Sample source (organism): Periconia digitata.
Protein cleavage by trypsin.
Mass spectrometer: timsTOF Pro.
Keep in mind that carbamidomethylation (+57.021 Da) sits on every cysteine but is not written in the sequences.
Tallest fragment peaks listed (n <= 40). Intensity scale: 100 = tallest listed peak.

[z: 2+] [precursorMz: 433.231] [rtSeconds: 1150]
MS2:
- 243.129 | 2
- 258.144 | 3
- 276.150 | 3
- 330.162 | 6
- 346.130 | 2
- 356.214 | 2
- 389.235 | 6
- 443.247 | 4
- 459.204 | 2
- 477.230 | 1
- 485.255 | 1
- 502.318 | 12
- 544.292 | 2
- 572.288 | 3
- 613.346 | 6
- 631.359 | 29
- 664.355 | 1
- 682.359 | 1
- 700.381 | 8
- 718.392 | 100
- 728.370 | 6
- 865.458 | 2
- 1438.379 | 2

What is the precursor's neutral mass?
By the relation M = (m/z − 1.00728) × 2, M is 864.447 Da.

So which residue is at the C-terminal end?
Lysine (K)

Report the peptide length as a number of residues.
It has 7 residues.

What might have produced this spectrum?
FSELLEK, probability 99%

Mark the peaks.
243.129,int. EL
258.144,y2-H2O
276.150,y2
330.162,int. SEL
356.214,int. ELL
389.235,y3
443.247,int. SELL
477.230,b4
485.255,int. ELLE
502.318,y4
613.346,y5-H2O
631.359,y5
700.381,y6-H2O
718.392,y6
865.458,parent

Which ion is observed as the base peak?
Assignment for m/z 718.392: y6, i.e. the last 6 residues (SELLEK), charge 1+.